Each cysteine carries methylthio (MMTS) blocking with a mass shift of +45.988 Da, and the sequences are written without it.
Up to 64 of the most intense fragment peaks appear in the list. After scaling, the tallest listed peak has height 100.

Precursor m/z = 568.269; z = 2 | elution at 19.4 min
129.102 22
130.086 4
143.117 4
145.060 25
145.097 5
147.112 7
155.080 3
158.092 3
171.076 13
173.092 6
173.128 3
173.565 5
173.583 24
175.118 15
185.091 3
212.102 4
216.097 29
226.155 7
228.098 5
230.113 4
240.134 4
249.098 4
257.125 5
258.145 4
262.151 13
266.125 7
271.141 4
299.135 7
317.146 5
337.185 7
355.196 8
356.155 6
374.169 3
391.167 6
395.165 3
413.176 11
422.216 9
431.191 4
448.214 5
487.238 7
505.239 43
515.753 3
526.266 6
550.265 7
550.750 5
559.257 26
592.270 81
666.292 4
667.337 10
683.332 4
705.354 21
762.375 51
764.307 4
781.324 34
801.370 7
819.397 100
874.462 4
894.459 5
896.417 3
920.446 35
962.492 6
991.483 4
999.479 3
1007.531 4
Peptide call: SGATGGLSGGESR - very high, 99%
Chemical formula: C43H74N16O20; Protein match: Centromere protein V (Cenpv, Q9CXS4); Protein's organism: Mus musculus; Measured neutral mass: 1134.523 Da; Order not shown by the fragments: S1-G2, G10-E11
Annotated peaks: y(1) = 175.118 | y(2) = 262.151 | y(4) = 448.214 | y(5) = 505.239 | y(6) = 592.270 | y(7) = 705.354 | y(8) = 762.375 | y(9) = 819.397 | y(10) = 920.446 | y(11) = 991.483 | b(2) = 145.060 | b(3) = 216.097 | b(4) = 317.146 | b(5) = 374.169 | b(6) = 431.191 | y(1)-NH3 = 158.092 | y(11)-H2O++ = 487.238 | y(12)-H2O++ = 515.753 | b(4)-H2O = 299.135 | b(5)-H2O = 356.155 | b(6)-H2O = 413.176 | b(7)-H2O = 526.266 | int AT-CO = 145.097 | int AT-H2O = 155.080 | int AT = 173.092 | int GAT-H2O = 212.102 | int GAT = 230.113 | int GLS-H2O = 240.134 | int GLS = 258.145

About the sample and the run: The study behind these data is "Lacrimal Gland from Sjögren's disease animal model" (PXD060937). The sample was obtained from Mus musculus. The study compares the lacrimal gland proteome of a mouse model of Sjögren's disease and aqueous-deficient dry eye with wild-type control mice. Lacrimal glands from 38-week-old male NOD-derived NOR/LtJ mice and age- and sex-matched BALB/c controls were analysed by label-free quantitative proteomics. Experimental condition: material: lacrimal gland; strain: BALB/c; health: healthy control; time: 38 weeks of age; extract: urea lysate, S-Trap tryptic digest. Proteins were digested with trypsin. The mass spectrometer used was Orbitrap Fusion ETD, with HCD as the fragmentation method.